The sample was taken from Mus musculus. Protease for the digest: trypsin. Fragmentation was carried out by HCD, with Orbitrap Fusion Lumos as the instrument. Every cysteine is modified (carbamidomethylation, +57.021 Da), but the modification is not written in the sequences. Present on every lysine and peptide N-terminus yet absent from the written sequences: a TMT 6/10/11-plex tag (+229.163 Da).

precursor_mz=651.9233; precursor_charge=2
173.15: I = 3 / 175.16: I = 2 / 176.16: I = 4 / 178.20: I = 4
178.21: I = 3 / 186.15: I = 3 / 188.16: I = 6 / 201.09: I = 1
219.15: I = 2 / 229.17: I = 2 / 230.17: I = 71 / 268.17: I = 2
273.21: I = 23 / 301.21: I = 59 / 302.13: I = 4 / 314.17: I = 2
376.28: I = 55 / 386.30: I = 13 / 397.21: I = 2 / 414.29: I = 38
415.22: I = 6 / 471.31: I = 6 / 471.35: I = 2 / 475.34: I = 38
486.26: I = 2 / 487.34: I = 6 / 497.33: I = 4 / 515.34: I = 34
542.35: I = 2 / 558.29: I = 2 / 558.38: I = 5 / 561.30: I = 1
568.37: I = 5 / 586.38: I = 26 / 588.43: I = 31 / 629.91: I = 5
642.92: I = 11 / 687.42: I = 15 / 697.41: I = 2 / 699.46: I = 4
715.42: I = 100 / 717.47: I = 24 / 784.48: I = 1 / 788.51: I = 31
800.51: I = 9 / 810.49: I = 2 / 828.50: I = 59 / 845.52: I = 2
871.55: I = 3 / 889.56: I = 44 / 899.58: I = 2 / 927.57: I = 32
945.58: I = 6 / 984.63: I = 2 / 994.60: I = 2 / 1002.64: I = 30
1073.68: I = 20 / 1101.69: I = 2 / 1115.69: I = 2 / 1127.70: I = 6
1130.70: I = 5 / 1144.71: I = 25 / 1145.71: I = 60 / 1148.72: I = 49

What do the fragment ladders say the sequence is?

Precursor: m/z 651.9233; charge: 2+; neutral mass: 1301.832 Da.

y ions read from the C-terminal end; the starting point is water plus a proton (19.018):
y1 376.28: +357.26 = K(+229.16)
y2 475.34: +99.06 = V
y3 588.43: +113.09 = L/I
y4 717.47: +129.04 = E
y5 788.51: +71.04 = A
y6 889.56: +101.05 = T
y7 1002.64: +113.08 = L/I
Delta mass, final y ion to intact peptide (MH+): 300.20 = A with the terminal +229.16

Starting from a proton (1.007), the b series reads from the N-terminus:
b1 301.21: +300.20 = A with the terminal +229.16
b2 414.29: +113.08 = L/I
b3 515.34: +101.05 = T
b4 586.38: +71.04 = A
b5 715.42: +129.04 = E
b6 828.50: +113.08 = L/I
b7 927.57: +99.07 = V
From the final b ion to the whole peptide (MH+ minus water): 357.26 = K(+229.16)

Calculated mass 1301.832 Da; matched peptide ALTAEIVK. Caveat: nothing in these steps tells L from I.

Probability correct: 0.99
Assigned peaks:
int. AE 201.09
tag ion 230.17
a1 273.21
b1 301.21
int. TAE 302.13
int. AEI 314.17
y1 376.28
a2 386.30
b2 414.29
int. LTAE 415.22
y2 475.34
a3 487.34
b3-H2O 497.33
b3 515.34
a4 558.38
b4-H2O 568.37
b4 586.38
y3 588.43
prec-H2O^2 642.92
a5 687.42
b5-H2O 697.41
y4-H2O 699.46
b5 715.42
y4 717.47
y5 788.51
a6 800.51
b6-H2O 810.49
b6 828.50
y6-H2O 871.55
y6 889.56
a7 899.58
b7 927.57
y7-H2O 984.63
y7 1002.64